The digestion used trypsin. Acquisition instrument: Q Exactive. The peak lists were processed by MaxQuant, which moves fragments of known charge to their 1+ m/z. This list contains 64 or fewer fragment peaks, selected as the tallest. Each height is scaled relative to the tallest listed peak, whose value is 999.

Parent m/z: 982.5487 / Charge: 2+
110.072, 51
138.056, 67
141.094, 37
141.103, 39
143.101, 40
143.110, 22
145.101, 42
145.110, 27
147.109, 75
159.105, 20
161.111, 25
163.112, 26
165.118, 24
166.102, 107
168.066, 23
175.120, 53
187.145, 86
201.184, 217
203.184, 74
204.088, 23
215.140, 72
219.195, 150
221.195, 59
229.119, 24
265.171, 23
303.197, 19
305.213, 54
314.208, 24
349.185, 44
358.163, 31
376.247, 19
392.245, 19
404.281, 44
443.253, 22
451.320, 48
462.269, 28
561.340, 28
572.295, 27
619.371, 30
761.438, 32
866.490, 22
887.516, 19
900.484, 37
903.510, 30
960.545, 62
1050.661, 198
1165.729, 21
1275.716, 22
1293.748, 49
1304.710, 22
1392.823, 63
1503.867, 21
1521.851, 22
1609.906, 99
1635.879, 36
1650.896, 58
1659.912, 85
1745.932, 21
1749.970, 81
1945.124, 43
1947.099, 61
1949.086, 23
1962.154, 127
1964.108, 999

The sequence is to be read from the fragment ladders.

The precursor at m/z 982.5487, charge 2+, has a neutral mass of 1963.083 Da.

y ladder, read from the C-terminal end, beginning with water plus a proton (19.018):
y1 175.120: +156.102 = R
y3 349.185: +174.065 = maybe A + C, or S + S; order not shown
y4 462.269: +113.084 = L/I
y5 561.340: +99.071 = V
y7 1050.661: +489.321 = maybe G + K(+304.21); order not shown
y9 1293.748: +243.087 = maybe D + Q, or E + N, or G + W; order not shown
y10 1392.823: +99.075 = V
y11 1521.851: +129.028 = E
y12 1650.896: +129.045 = E
y13 1749.970: +99.074 = V
Step from the last y ion to MH+: 214.12 = maybe L/I + T; order not shown

From the N-terminus, the b series, with one proton (1.007) as its origin:
b2 215.140: +214.133 = maybe L/I + T; order not shown
b3 314.208: +99.068 = V
b4 443.253: +129.045 = E
b5 572.295: +129.042 = E

Together the steps give [214.133 Da]VEEV[243.087 Da][489.321 Da]VL[174.065 Da]R, with each open stretch written as its mass. L = Leu or Ile.

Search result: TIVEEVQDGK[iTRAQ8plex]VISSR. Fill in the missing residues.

TI weighs 214.132, for the gap of 214.133.
QD weighs 243.086, for the gap of 243.087.
GK[iTRAQ8plex] weighs 489.322, for the gap of 489.321.
SS weighs 174.064, for the gap of 174.065.
Its calculated mass is 1963.089 Da, and the precursor gives 1963.083.

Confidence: confident, 99%
Fragment assignments: y1 = 175.120, a2 = 187.145, b2 = 215.140, whole tag = 305.213, b3 = 314.208, y3 = 349.185, int. VEE = 358.163, b4 = 443.253, y4 = 462.269, y5 = 561.340, b5 = 572.295, y11^2+ = 761.438, y13-H2O^2+ = 866.490, y7 = 1050.661, y9 = 1293.748, y10 = 1392.823, y11 = 1521.851, y12 = 1650.896, y13 = 1749.970, parent = 1964.108